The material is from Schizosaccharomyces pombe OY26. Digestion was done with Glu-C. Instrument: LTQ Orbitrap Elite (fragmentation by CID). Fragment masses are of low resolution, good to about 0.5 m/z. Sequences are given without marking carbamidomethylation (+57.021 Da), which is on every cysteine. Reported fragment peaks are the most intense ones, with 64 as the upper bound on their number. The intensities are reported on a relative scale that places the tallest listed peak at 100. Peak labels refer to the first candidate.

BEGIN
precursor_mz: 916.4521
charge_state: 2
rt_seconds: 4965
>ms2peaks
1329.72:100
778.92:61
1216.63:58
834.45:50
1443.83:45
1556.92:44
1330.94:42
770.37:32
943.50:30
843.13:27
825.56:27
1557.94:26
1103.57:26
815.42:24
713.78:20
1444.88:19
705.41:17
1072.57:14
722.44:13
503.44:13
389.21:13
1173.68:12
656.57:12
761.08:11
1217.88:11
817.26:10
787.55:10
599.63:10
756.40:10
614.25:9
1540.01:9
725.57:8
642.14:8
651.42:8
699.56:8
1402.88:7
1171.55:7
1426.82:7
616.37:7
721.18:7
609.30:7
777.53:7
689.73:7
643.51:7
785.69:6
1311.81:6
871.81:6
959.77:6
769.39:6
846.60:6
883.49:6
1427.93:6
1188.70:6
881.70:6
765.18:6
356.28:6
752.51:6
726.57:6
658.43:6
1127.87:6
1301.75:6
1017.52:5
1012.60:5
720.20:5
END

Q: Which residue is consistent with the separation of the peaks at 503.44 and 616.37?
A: That is a gap of 112.93, so it matches leucine or isoleucine (L/I) (residue mass 113.08).

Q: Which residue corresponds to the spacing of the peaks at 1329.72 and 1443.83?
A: Observed difference: 114.11. Matching residue: asparagine (N). Residue mass: 114.04.

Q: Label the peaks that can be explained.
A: y3 at 389.21; y4 at 503.44; y5 at 616.37; b13++ at 722.44; b14++ or y13-H2O++ at 778.92; b8 at 815.42; b15++ at 843.13; b9 at 943.50; y8 at 1017.52; b10 at 1103.57; y9 at 1173.68; a11 at 1188.70; b11 at 1216.63; a12 at 1301.75; b12-H2O at 1311.81; b12 at 1329.72; y11 at 1402.88; b13-NH3 at 1426.82; b13-NH3 isotope at 1427.93; b13 at 1443.83; b13 isotope at 1444.88; b14 at 1556.92; b14 isotope at 1557.94

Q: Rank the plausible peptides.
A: GTVGDQTRQCLLNLQE (99%)

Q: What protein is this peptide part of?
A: Protein mmf1, mitochondrial (mmf1, O43003), residues 79 to 94.